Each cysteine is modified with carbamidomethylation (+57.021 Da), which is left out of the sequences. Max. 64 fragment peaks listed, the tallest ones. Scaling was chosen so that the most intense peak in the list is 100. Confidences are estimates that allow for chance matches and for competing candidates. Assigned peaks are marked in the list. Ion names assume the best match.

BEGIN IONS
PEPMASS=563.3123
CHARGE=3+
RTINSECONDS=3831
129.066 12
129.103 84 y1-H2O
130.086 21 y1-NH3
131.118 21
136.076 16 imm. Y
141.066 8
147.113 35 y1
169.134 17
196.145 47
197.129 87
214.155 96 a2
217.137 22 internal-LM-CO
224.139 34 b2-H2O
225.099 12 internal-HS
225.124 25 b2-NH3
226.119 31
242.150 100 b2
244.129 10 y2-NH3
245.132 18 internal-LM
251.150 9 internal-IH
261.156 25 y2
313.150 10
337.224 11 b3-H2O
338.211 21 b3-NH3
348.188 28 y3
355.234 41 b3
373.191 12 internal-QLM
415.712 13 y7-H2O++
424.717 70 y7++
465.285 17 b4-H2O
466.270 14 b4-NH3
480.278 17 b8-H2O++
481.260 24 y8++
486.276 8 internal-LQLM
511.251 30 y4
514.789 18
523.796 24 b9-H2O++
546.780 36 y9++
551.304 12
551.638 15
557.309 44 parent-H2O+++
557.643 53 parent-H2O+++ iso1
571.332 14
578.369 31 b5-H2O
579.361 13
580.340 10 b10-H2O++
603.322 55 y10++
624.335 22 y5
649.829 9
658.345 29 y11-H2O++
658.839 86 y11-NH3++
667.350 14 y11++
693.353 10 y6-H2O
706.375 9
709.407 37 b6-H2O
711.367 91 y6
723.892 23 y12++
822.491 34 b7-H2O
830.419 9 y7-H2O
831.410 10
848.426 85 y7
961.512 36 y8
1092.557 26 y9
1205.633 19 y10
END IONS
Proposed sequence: QLLQLMIHSLYSNK 0.99
Calculated mass: 1686.9127 Da | Bond coverage: 12 of 13 | Protein match: Chaperone protein HtpG (htpG, Q7N0P4) | Position in protein: 15-28 | Species: Photorhabdus laumondii | Observed mass: 1686.915 Da | Order not shown by the fragments: Q1-L2

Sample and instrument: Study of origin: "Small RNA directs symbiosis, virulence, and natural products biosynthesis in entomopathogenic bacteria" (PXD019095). Species sampled: Photorhabdus laumondii. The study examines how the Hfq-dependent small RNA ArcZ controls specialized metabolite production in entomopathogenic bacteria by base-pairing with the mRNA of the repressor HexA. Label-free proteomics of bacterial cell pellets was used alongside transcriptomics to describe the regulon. Protein digestion was performed with trypsin. Mass spectrometer: Q Exactive.